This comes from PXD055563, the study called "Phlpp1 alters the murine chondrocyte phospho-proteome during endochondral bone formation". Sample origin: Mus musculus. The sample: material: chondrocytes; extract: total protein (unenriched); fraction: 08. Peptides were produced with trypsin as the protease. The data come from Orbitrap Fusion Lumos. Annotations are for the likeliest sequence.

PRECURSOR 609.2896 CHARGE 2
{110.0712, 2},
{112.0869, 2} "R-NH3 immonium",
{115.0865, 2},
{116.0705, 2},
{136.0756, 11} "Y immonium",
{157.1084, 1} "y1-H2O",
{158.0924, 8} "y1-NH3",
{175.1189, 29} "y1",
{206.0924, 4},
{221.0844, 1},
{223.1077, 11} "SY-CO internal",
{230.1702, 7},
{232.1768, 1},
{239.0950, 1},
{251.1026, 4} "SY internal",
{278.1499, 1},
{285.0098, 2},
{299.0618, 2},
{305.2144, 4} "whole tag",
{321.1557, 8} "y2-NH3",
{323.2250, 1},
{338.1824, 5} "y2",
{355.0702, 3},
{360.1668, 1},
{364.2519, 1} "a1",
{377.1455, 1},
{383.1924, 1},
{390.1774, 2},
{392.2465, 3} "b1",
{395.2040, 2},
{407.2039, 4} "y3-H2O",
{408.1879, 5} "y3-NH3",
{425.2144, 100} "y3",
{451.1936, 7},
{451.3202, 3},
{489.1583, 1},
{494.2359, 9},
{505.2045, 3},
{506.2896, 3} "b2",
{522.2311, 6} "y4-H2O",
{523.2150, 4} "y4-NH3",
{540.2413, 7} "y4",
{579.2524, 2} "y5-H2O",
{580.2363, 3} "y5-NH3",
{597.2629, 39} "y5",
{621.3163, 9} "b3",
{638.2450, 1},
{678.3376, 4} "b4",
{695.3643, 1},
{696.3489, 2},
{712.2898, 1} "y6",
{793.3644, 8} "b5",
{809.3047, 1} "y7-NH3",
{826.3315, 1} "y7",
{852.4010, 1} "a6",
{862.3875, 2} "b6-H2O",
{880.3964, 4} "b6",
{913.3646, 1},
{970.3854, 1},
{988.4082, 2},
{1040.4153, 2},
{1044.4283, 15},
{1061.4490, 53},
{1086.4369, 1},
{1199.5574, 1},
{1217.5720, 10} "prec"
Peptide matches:
1) (+304.21)-SNDGN(+0.98)SYR: 0.99
Elemental formula: C43[13C]7H77N13[15N]2O20 | Share of listed intensity explained: 68% | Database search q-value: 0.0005 | Source protein: NADH dehydrogenase [ubiquinone] 1 alpha subcomplex subunit 10, mitochondrial (Ndufa10, Q99LC3) | Position in protein: 123-130 | Protein's organism: Mus musculus | Order taken from the database: none